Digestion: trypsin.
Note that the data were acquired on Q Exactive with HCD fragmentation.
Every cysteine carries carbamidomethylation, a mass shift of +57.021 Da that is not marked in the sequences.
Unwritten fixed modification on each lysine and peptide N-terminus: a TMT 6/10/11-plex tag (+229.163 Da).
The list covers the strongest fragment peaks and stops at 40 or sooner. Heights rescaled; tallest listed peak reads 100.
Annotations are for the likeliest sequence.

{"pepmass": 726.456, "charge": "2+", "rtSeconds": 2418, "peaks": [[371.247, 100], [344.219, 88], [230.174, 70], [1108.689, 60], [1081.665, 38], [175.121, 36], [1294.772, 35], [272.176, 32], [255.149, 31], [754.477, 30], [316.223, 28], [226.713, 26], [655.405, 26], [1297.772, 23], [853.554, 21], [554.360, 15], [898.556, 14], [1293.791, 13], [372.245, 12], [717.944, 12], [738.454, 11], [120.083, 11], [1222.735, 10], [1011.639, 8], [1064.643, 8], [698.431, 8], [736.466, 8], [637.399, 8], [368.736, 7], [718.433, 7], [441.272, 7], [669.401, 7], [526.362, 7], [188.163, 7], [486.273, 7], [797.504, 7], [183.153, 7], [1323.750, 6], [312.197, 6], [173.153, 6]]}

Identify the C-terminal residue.
Residue: arginine (R).

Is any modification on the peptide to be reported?
The answer is no.

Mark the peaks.
y1 at 175.121 | y2 at 272.176 | y3 at 371.247 | y4 at 486.273 | y6 at 698.431 | y7 at 797.504 | y8 at 898.556 | y9 at 1011.639 | y10 at 1108.689 | b1 at 344.219 | b2 at 441.272 | b3 at 554.360 | b4 at 655.405 | b5 at 754.477 | b6 at 853.554 | b8 at 1081.665 | y2-NH3 at 255.149 | b4-H2O at 637.399 | b5-H2O at 736.466 | b8-NH3 at 1064.643 | a1 at 316.223 | a3 at 526.362 | p-NH3++ at 717.944 | int(PLT) at 312.197 | intact tag at 230.174 | y3 isotope at 372.245 | p-NH3++ isotope at 718.433

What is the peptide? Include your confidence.
NPLTVVLDVPR
Estimated probability: 99%
Alternatives: none close

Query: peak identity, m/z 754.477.
That peak, m/z 754.477, is b5: the first 5 residues (NPLTV), charge 1+.